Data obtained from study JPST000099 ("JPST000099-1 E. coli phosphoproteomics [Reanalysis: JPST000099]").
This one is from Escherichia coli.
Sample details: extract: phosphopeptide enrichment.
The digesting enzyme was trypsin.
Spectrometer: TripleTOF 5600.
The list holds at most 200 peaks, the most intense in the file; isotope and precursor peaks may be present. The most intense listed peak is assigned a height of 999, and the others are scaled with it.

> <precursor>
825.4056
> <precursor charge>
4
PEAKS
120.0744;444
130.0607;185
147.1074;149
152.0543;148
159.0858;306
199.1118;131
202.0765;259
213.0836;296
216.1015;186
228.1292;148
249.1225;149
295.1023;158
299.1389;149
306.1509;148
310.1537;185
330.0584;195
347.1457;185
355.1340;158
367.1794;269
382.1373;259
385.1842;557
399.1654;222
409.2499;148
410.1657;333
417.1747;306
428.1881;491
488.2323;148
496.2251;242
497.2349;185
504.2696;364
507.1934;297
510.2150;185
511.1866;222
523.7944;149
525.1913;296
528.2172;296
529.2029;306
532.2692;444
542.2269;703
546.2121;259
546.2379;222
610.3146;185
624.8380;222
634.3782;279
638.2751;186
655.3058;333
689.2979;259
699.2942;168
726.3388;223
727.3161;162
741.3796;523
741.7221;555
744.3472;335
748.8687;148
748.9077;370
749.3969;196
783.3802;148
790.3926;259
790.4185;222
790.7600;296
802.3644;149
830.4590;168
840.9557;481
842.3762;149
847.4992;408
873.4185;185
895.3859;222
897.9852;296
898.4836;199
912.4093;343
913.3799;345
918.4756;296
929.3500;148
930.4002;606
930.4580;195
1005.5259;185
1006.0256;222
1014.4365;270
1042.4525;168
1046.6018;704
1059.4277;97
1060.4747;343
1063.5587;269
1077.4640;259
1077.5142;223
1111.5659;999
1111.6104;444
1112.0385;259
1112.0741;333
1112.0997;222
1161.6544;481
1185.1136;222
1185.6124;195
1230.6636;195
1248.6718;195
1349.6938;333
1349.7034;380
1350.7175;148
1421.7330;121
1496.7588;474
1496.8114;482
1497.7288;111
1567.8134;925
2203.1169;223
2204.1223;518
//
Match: SNNTEPTWFPDSQNLAFTSDQAGRPQVYK
Conf.: 0.90
PTMs: none; Molecular formula: C145H212N40O49; Theoretical neutral mass: 3297.5327 Da; Share of listed intensity explained: 33%; Bonds covered: 12 of 28; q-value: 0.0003; Organism: Escherichia coli; Observed mass: 3297.593 Da; Stretches of unproven order: S1-T4, P6-W8, P10-D11, S12-N14, T18-D20, Q21-A22, G23-Q26, V27-K29
Peak labels: y3 at 409.2499; y7 at 847.4992; y9++ at 523.7944; y12 at 1349.6938; y13 at 1496.7588; y13++ at 748.8687; y14 at 1567.8134; y15++ at 840.9557; y18++ at 1005.5259; y20++ at 1111.5659; y20+++ at 741.3796; y21+++ at 790.3926; b4 at 417.1747; b5 at 546.2121; b8 at 930.4002; b9 at 1077.4640; y7-NH3 at 830.4590; y20-H2O at 2204.1223; b4-H2O at 399.1654; b5-H2O at 528.2172; b8-NH3 at 913.3799; PDSQN internal at 542.2269; WFPD internal at 546.2379; PDSQNL internal at 655.3058; y18++ 13C at 1006.0256; y20++ 13C at 1112.0741